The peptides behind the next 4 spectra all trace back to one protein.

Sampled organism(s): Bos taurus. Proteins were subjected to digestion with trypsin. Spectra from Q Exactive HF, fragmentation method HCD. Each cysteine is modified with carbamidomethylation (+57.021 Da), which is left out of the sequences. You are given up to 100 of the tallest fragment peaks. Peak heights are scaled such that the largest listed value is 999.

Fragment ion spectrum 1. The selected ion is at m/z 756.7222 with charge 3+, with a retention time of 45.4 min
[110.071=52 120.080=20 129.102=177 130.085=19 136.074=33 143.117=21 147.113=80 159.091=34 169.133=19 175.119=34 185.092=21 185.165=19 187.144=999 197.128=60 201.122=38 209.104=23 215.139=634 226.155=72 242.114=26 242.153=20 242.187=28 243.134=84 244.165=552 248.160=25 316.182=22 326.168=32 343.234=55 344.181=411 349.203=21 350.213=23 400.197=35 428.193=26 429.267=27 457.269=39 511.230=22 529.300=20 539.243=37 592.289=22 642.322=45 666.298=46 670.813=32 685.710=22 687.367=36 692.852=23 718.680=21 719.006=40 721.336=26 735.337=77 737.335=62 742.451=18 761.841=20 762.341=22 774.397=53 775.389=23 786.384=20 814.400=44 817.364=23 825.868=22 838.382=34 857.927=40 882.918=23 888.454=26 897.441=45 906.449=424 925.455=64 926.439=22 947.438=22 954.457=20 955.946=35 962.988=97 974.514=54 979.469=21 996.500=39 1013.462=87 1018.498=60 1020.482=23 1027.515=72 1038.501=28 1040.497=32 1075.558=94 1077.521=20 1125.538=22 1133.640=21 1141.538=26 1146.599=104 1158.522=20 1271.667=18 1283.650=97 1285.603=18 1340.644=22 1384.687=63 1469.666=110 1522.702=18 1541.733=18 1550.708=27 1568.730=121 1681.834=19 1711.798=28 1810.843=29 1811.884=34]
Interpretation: TLELPSGWTHATSLSSAGEVPK
P(correct): 99%
Identified fragments: immonium H (110.071) | y1-18 (129.102) | y1-17 (130.085) | y1 (147.113) | immonium W (159.091) | internal PS (185.092) | a2 (187.144) | b2-18 (197.128) | internal SL (201.122) | internal HA (209.104) | b2 (215.139) | y2-18 (226.155) | internal PSG (242.114) | internal LE (243.134) | y2 (244.165) | a3 (316.182) | b3-18 (326.168) | y3 (343.234) | b3 (344.181) | internal PSGW (428.193) | a4 (429.267) | b4 (457.269) | y5 (529.300) | y13^2+ (642.322) | internal PSGWTH (666.298) | y7 (687.367) | y14^2+ (692.852) | y8 (774.397) | y16^2+ (814.400) | y17^2+ (857.927) | y18-18^2+ (897.441) | y18^2+ (906.449) | b19-18^2+ (954.457) | y19^2+ (962.988) | y10 (974.514) | y20-18^2+ (1018.498) | y20^2+ (1027.515) | y11 (1075.558) | y12 (1146.599) | y13 (1283.650) | y14 (1384.687) | y18 (1811.884)

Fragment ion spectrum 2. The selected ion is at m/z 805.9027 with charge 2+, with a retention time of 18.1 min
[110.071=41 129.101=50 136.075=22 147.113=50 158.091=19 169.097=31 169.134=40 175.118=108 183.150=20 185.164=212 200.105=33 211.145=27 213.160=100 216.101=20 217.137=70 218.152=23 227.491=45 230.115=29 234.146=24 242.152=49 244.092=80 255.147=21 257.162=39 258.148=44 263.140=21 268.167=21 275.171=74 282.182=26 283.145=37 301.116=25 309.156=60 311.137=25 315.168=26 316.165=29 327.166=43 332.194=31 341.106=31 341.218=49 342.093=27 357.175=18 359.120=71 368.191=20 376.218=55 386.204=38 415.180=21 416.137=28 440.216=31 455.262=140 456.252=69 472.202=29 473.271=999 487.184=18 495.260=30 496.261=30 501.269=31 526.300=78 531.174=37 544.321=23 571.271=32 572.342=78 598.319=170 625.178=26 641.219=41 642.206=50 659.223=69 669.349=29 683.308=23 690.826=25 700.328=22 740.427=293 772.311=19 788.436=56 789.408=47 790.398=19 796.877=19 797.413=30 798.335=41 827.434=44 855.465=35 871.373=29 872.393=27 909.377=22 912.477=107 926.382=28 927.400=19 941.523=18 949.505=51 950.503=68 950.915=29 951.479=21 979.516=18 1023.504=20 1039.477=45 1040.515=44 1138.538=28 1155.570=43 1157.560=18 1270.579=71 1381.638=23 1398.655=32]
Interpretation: VLQDDQGDPAVPTQK
P(correct): 99%
Identified fragments: y1-18 (129.101) | y1 (147.113) | internal PA (169.097) | a2 (185.164) | b2 (213.160) | internal TQ (230.115) | internal QD (244.092) | y2-18 (257.162) | y2-17 (258.148) | internal PAV (268.167) | y2 (275.171) | internal DQG (301.116) | internal PTQ-18 (309.156) | internal PTQ (327.166) | b3 (341.218) | internal LQD (357.175) | internal QDD (359.120) | y3 (376.218) | y4-18 (455.262) | b4 (456.252) | internal LQDD (472.202) | y4 (473.271) | b5 (571.271) | y5 (572.342) | y13-18^2+ (690.826) | y7 (740.427) | y8 (855.465) | b8 (871.373) | y9 (912.477) | y10-17 (1023.504) | b10 (1039.477) | b11 (1138.538) | y11 (1155.570) | y12 (1270.579) | y13-17 (1381.638) | y13 (1398.655)

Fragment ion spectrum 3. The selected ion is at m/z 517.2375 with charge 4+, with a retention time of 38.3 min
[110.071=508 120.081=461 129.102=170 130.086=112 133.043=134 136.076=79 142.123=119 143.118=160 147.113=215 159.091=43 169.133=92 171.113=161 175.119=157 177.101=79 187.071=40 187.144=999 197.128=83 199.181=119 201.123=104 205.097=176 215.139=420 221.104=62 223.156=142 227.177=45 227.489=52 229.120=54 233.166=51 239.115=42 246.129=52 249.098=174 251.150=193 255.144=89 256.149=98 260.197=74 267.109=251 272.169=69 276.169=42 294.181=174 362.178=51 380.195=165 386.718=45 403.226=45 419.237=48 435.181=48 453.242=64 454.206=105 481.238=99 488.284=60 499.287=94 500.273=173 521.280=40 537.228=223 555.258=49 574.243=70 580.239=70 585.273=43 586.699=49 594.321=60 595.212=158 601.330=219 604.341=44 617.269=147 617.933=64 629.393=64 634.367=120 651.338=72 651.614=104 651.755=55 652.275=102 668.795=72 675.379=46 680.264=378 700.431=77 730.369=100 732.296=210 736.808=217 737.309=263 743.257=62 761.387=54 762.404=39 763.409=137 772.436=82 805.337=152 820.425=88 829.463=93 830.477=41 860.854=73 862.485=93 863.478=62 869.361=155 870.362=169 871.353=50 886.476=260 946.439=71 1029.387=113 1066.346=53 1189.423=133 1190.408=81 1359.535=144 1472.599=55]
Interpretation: ITLEHLGICCHDYCFK
P(correct): 99%
Identified fragments: immonium H (110.071) | immonium F (120.081) | y1-18 (129.102) | y1-17 (130.086) | immonium C(cam) (133.043) | immonium Y (136.076) | internal LG-28 (143.118) | y1 (147.113) | internal LG (171.113) | a2 (187.144) | b2-18 (197.128) | b2 (215.139) | internal HL-28 (223.156) | internal EH-28 (239.115) | internal EH-18 (249.098) | internal HL (251.150) | internal EH (267.109) | y2-18 (276.169) | y2 (294.181) | y6^2+ (435.181) | y3 (454.206) | internal TLEH (481.238) | y12^3+ (537.228) | y13^3+ (580.239) | y8-17^2+ (586.699) | b5 (594.321) | y8^2+ (595.212) | y4 (617.269) | y14^3+ (617.933) | y15^3+ (651.614) | y9^2+ (651.755) | y10^2+ (680.264) | y5 (732.296) | y11^2+ (736.808) | y11^2+ iso1 (737.309) | y12^2+ (805.337) | y13-18^2+ (860.854) | y6 (869.361) | y6 iso1 (870.362) | y7 (1029.387) | y8 (1189.423) | y10 (1359.535) | y11 (1472.599)

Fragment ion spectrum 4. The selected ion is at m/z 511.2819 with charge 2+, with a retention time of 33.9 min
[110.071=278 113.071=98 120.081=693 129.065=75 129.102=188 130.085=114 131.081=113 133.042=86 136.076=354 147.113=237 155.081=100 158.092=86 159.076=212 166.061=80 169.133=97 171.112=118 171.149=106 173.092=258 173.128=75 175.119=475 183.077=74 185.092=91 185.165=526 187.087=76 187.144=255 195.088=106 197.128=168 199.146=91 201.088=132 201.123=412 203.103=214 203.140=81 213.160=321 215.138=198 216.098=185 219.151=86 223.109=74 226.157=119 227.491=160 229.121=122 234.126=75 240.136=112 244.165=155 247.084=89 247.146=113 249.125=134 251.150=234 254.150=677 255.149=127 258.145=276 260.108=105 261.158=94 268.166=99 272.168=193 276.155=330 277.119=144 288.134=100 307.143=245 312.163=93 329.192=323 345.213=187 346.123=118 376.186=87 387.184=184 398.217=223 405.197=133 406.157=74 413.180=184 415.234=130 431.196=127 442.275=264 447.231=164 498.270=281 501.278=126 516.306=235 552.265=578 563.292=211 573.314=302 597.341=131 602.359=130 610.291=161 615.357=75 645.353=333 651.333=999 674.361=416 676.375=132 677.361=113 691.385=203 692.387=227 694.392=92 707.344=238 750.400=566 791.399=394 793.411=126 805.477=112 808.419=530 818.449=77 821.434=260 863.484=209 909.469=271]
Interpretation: GTLVVFEEK
P(correct): 99%
Identified fragments: immonium F (120.081) | y1-18 (129.102) | y1-17 (130.085) | a2 (131.081) | y1 (147.113) | b2 (159.076) | a3 (244.165) | b3-18 (254.150) | y2-18 (258.145) | y2 (276.155) | internal VFE (376.186) | y3-18 (387.184) | y3 (405.197) | internal FEE (406.157) | y4 (552.265) | y5 (651.333) | y6 (750.400) | y7 (863.484)

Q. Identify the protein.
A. Zinc finger protein 185 with LIM domain (ZNF185, A0A3Q1MPD6).

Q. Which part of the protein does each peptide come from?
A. TLELPSGWTHATSLSSAGEVPK (55-76), GTLVVFEEK (403-411), VLQDDQGDPAVPTQK (427-441), ITLEHLGICCHDYCFK (640-655).

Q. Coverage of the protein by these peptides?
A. Coverage = 62/687 residues = 9%.